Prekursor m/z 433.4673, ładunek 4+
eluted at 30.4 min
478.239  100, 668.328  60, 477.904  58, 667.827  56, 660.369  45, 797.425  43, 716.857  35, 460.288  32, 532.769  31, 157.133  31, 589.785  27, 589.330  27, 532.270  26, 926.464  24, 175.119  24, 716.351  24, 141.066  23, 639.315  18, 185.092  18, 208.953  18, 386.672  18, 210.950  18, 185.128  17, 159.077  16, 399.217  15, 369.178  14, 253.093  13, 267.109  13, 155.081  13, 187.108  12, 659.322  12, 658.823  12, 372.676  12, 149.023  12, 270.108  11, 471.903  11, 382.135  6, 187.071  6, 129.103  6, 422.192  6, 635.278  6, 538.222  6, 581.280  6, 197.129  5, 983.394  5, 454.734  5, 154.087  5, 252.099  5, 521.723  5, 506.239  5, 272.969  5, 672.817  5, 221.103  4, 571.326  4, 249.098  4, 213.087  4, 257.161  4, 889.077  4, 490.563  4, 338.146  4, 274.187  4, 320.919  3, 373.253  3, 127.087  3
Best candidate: LADPGVDHEHAESVVR
Confidence: confident, 99%
Alternatives: -
Modifications: none | Formula: C73H115N23O26 | Theoretical neutral mass: 1729.8384 Da | Mass error: +1.0 ppm | Intensity explained: 82% | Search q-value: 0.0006 | Protein match: Probable cation-transporting ATPase I (ctpI, P9WPS5) | Protein positions: 1179-1194 | Precursor neutral mass: 1729.840 Da | Order not fixed by the main ion series: L1-A2
Ions assigned: 478.239 is y13^3 M+1, 668.328 is b7, 477.904 is y13^3, 667.827 is y12^2, 660.369 is y6, 797.425 is y7, 716.857 is y13^2 M+1, 460.288 is y4, 532.769 is y9^2 M+1, 157.133 is a2, 589.785 is y10^2, 589.330 is y5, 532.270 is y9^2, 926.464 is y8, 175.119 is y1, 716.351 is y13^2, 639.315 is y11^2, 185.092 is DP-CO internal, 185.128 is b2, 159.077 is AD-CO internal, 399.217 is y7^2, 369.178 is DPGV internal, 253.093 is DH internal, 267.109 is HE internal, 155.081 is PG internal, 187.108 is SV internal, 659.322 is y12-H2O^2 M+1, 658.823 is y12-H2O^2, 270.108 is DPG internal, 382.135 is DHE internal, 187.071 is AD internal, 635.278 is PGVDHE internal, 454.734 is y8-H2O^2, 506.239 is PGVDH internal, 249.098 is HE-H2O internal, 213.087 is DP internal, 257.161 is y2-NH3, 338.146 is EHA internal, 274.187 is y2, 373.253 is y3, 127.087 is PG-CO internal

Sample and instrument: Biological source: Mycobacterium tuberculosis TBR27. Experimental condition: material: inner membrane domain fraction; medium: Middlebrook 7H9 with OADC. The peptides come from proteins digested with trypsin. Spectra were acquired on Q Exactive.